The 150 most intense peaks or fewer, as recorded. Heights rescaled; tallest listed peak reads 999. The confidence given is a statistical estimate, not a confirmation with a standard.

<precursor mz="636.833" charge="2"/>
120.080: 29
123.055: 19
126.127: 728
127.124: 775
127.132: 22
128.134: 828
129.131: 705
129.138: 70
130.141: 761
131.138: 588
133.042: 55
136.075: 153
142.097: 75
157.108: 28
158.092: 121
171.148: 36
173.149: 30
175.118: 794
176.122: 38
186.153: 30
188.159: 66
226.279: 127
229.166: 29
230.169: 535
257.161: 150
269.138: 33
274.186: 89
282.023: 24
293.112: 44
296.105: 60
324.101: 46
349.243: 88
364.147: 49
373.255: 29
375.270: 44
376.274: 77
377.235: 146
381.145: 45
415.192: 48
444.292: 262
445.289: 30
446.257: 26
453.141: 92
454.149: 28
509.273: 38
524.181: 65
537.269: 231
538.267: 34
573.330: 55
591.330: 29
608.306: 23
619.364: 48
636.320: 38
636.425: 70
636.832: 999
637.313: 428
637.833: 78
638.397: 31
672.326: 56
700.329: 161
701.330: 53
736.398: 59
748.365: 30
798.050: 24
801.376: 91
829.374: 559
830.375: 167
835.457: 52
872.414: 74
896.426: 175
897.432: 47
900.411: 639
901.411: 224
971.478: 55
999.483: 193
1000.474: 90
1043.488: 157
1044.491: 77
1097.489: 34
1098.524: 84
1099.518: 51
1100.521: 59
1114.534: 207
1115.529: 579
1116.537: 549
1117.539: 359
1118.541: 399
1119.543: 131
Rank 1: [TMT6plex]-FC[Carbamidomethyl]YEAVVR
Estimated probability: 0.99
Modifications: a TMT 6/10/11-plex tag on the N-terminus and carbamidomethylation on C2
Formula: C55[13C]4H90N13[15N]O15S
Bonds covered: 7 of 7
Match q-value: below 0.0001
Source protein: Tyrosine-protein phosphatase non-receptor type 23 (PTPN23, Q9H3S7)
Protein positions: 1444-1451
Taxon: Homo sapiens
Observed mass: 1271.651 Da
Labelled peaks: y1+ +R (175.12), y2+ +V (274.19), y3+ +V (373.26), y4+ +A (444.29), y5+ +E (573.33), y6+ +Y (736.40), y7+ +C[Carbamidomethyl] (896.43), b1+ +[TMT6plex]-F (377.24), b2+ +C[Carbamidomethyl] (537.27), b3+ +Y (700.33), b4+ +E (829.37), b5+ +A (900.41), b6+ +V (999.48), y1-H2O+ (157.11), y1-NH3+ (158.09), y2-NH3+ (257.16), a1+ (349.24), a2+ (509.27), a4+ (801.38), a5+ (872.41), a6+ (971.48), prec++ (636.83), internal YE (293.11), internal C[Carbamidomethyl]Y-CO (296.11), internal C[Carbamidomethyl]Y (324.10), internal YEA (364.15), internal C[Carbamidomethyl]YE (453.14), internal C[Carbamidomethyl]YEA (524.18), imm F (120.08), imm C(cam) (133.04), imm Y (136.08), whole tag (230.17), reporter ion (126.13), reporter ion (127.12), reporter ion (127.13), reporter ion (128.13), reporter ion (129.13), reporter ion (129.14), reporter ion (130.14), reporter ion (131.14), y1+ isotope (176.12), internal C[Carbamidomethyl]YE isotope (454.15), b2+ isotope (538.27), b3+ isotope (701.33), b4+ isotope (830.38), y7+ isotope (897.43), b5+ isotope (901.41)

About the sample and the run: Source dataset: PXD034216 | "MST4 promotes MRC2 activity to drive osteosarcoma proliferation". The sample comes from Homo sapiens. The sample: strain: SaOS-2; material: osteosarcoma cells; tmt mix: MST4 overexpression and empty vector control, three replicates each. The digestion used trypsin. Instrument: Orbitrap Fusion (fragmentation by HCD).